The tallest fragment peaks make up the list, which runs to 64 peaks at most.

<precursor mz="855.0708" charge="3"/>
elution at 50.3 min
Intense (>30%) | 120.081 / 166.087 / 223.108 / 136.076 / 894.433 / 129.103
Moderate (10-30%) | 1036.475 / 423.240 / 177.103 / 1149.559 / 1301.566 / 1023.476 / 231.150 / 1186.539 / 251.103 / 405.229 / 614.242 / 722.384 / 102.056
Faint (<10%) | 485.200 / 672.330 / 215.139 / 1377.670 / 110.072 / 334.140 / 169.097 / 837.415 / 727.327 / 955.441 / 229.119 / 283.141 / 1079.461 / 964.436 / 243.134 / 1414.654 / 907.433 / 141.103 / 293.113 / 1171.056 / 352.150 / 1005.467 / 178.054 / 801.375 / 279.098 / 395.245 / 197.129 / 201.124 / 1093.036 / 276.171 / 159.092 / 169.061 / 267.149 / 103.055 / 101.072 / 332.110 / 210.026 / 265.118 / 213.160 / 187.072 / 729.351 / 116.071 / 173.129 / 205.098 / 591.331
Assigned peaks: y1 (166.087) | y2 (223.108) | y3 (352.150) | y6 (722.384) | y7 (837.415) | y8 (894.433) | y9 (1023.476) | y10 (1186.539) | y11 (1301.566) | y12 (1414.654) | b2 (276.171) | b3 (423.240) | b5 (591.331) | b8 (907.433) | b9 (1036.475) | b10 (1149.559) | b12 (1377.670) | b20(2+) (1171.056) | y2-18 (205.098) | y3-18 (334.140) | y9-18 (1005.467) | b3-18 (405.229) | a3 (395.245) | PA-28 internal (141.103) | EG-18 internal (169.061) | PA internal (169.097) | EG internal (187.072) | TL-18 internal (197.129) | ID-28 internal (201.124) | TL internal (215.139) | ID internal (229.119) | EI internal (243.134) | DY-28 internal (251.103) | YE-28 internal (265.118) | DY internal (279.098) | PAN internal (283.141) | YE internal (293.113) | SDE internal (332.110) | PANSD internal (485.200) | PANSDE internal (614.242) | imm. E (102.056) | imm. F (120.081) | imm. Y (136.076)
Leading candidate: KFFPANSDEIIDYEGDRTLEGF (prob. 0.99)
Formula: C116H167N27O39
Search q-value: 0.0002
Observed mass: 2562.191 Da

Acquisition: Origin (species): Macrostomum lignano. Recorded for this sample: strain: DV1; material: tail tissue; extract: deglycosylated. Cleaved with Lys-N. Instrument: Q Exactive; fragmentation: HCD.